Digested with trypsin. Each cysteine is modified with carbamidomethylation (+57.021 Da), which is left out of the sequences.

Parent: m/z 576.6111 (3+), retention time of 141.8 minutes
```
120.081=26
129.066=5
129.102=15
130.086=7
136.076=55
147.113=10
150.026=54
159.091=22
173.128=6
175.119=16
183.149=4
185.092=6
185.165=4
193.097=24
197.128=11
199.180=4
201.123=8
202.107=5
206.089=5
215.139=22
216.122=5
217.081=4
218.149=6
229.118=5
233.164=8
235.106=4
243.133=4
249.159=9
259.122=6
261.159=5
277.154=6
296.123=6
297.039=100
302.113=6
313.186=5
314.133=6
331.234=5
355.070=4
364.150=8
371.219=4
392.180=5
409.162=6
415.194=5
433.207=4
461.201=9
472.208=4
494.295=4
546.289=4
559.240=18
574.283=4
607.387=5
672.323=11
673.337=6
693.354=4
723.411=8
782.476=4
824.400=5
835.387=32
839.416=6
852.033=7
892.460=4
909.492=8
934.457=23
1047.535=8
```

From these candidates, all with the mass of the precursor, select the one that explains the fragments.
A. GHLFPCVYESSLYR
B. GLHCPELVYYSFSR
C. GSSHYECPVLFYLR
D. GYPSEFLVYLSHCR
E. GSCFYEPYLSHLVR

D, namely GYPSEFLVYLSHCR. For the b and y ions, the match counts are 1 for A, 1 for B, 1 for C, 7 for D and 1 for E.

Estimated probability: 0.99
Ion assignments: 120.081: F immonium | 136.076: Y immonium | 175.119: y1 | 193.097: a2 | 296.123: internal PSE-18 | 314.133: internal PSE | 364.150: internal SEF | 461.201: internal PSEF | 472.208: y3 | 559.240: y4 | 574.283: internal PSEFL | 672.323: y5 | 835.387: y6 | 934.457: y7 | 1047.535: y8